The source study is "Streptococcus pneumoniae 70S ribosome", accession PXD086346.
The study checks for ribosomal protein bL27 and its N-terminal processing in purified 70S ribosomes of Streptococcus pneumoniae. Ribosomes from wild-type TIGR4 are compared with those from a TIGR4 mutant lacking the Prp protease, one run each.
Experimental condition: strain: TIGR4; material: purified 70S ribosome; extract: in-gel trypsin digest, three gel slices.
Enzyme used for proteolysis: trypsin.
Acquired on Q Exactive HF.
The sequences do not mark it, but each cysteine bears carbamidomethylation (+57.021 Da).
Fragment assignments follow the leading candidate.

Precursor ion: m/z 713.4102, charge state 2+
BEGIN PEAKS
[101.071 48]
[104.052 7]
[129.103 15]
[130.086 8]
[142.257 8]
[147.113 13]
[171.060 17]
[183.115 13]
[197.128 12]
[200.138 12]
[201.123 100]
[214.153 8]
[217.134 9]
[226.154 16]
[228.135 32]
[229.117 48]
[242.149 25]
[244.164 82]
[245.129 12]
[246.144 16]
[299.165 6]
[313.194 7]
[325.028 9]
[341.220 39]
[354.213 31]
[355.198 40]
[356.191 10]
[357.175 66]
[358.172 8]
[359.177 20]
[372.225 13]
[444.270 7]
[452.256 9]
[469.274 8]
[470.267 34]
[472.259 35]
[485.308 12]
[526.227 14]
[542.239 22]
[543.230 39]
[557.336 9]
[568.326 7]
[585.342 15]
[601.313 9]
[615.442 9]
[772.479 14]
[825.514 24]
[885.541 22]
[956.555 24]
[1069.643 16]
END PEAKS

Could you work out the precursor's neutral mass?
M = (m/z − 1.00728) × 2 = 1424.806 Da.

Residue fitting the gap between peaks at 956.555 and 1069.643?
That is a gap of 113.088, so it matches leucine or isoleucine (L/I) (residue mass 113.084).

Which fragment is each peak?
imm Q at 101.071 | imm M at 104.052 | y1-18 at 129.103 | y1-17 at 130.086 | y1 at 147.113 | int. IN-28 at 200.138 | a2 at 201.123 | int. LQ-28 at 214.153 | y2-18 at 226.154 | int. IN at 228.135 | b2 at 229.117 | int. LQ at 242.149 | y2 at 244.164 | int. LM at 245.129 | int. INL at 341.220 | y3-18 at 354.213 | y3-17 at 355.198 | b3 at 357.175 | int. MIN at 359.177 | y3 at 372.225 | b4-18 at 452.256 | int. NLLQ at 469.274 | b4 at 470.267 | int. LMIN at 472.259 | y4 at 485.308 | b5 at 601.313 | y7 at 825.514 | y8 at 956.555 | y9 at 1069.643

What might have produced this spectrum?
* DLQLMINLLQPK | very high

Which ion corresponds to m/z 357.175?
The signal at m/z 357.175 is annotated b3: the first 3 residues (DLQ), charge 1+.

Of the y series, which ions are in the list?
y1, y2, y3, y4, y7, y8 and y9.